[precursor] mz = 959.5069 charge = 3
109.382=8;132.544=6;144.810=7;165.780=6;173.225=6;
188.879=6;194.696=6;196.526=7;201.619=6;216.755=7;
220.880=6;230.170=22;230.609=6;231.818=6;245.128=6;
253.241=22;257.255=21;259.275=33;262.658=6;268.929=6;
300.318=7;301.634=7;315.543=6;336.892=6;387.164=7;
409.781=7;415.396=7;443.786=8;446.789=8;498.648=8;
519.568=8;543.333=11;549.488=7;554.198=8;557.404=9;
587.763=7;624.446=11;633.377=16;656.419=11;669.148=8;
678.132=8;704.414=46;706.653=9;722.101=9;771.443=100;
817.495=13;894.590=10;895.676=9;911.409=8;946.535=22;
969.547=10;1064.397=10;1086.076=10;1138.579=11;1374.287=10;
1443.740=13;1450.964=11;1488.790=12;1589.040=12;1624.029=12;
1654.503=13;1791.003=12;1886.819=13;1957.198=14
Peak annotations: 633.377 [y3+]; 704.414 [y4+]; 817.495 [y5+]; 946.535 [y6+]; 543.333 [b3+]; 656.419 [b4+]; 771.443 [b5+]; 969.547 [b7+]; 1443.740 [b11-H2O+]; 230.170 [whole tag]
Putative peptide: [TMT6plex]-ALELDPTNQSYQNNLEIAEQK[TMT6plex], 0.90
Error: +0.7 ppm; Intensity explained: 35%; Backbone bonds with an ion: 8 of 20; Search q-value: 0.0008; Order not fixed by the main ion series: A1-E3, P6-T7, N8-L15, E19-K21

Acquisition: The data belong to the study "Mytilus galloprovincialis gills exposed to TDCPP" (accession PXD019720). Derived from Mytilus galloprovincialis. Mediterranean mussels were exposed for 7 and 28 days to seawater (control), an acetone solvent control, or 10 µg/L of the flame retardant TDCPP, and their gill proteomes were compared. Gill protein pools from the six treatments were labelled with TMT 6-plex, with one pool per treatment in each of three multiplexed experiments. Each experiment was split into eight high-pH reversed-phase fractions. Sample conditions: run type: fraction series; material: gills; mixed conditions: control, solvent control (acetone) and TDCPP 10 µg/L at 7 and 28 days; extract: high pH reversed-phase peptide fraction; fraction: fraction 4. The proteins underwent trypsin digestion. MS used: LTQ Orbitrap Elite.